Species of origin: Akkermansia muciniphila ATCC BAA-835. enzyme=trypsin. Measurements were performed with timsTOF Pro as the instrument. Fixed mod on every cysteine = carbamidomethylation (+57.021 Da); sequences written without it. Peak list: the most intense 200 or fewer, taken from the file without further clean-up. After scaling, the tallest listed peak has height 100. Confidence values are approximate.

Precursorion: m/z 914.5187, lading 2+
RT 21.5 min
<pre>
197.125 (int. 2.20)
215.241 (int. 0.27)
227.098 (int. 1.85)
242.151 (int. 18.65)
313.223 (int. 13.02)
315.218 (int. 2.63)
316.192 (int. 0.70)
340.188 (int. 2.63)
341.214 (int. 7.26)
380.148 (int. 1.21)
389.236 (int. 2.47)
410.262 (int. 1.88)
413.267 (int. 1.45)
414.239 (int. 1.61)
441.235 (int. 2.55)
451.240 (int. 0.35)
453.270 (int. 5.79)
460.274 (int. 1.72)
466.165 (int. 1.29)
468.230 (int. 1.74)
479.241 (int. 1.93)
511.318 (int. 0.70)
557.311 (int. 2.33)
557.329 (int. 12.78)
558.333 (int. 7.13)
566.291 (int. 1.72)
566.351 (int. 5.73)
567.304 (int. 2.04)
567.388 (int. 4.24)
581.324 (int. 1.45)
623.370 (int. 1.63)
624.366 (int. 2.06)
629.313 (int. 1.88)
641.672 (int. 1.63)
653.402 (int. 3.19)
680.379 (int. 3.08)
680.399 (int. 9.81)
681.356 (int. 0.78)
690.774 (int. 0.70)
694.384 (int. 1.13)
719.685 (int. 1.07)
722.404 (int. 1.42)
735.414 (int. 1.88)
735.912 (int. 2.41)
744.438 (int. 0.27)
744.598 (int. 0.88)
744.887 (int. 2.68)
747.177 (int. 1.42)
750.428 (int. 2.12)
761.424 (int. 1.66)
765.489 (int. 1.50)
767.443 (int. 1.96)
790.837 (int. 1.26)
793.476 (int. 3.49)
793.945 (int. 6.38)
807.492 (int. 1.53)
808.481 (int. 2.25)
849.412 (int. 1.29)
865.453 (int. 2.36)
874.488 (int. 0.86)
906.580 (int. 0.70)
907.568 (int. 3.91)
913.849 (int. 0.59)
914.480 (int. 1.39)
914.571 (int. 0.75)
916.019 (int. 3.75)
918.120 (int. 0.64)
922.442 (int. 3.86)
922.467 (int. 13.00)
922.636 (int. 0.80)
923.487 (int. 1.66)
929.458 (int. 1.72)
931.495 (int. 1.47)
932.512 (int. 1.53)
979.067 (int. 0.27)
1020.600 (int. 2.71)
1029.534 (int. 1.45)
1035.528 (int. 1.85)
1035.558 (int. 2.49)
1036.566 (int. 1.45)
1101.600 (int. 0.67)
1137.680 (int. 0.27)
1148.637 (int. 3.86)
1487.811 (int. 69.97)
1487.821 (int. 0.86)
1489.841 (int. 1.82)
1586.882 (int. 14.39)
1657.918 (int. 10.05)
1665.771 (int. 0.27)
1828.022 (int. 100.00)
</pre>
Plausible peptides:
1. GLAVPEILLGGNHPAIEK (prob. 0.99)
Precursor mass error: -1.4 ppm
Matched intensity: 77%
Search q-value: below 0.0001
Protein: tRNA (guanine-N(1)-)-methyltransferase (trmD, B2UMD8)
Residues: 191-208
Protein's organism: Akkermansia muciniphila
Stretches of unproven order: G1-L2, P5-E6, I16-K18
Identified fragments: 242.15 [b3], 313.22 [a4], 340.19 [int(PEI)], 341.21 [b4], 389.24 [y3], 453.27 [int(PEIL)], 460.27 [y4], 557.33 [y5], 558.33 [y5 M+1], 566.35 [int(PEILL)], 567.30 [b6], 623.37 [int(PEILLG)], 680.40 [b7], 694.38 [y6], 735.41 [y14-H2O^2+], 735.91 [y14-H2O^2+ M+1], 793.48 [b8], 793.95 [y15^2+], 865.45 [y8], 922.47 [y9], 1020.60 [b11], 1035.56 [y10], 1036.57 [y10 M+1], 1148.64 [y11], 1487.81 [y14], 1586.88 [y15], 1657.92 [y16], 1828.02 [precursor]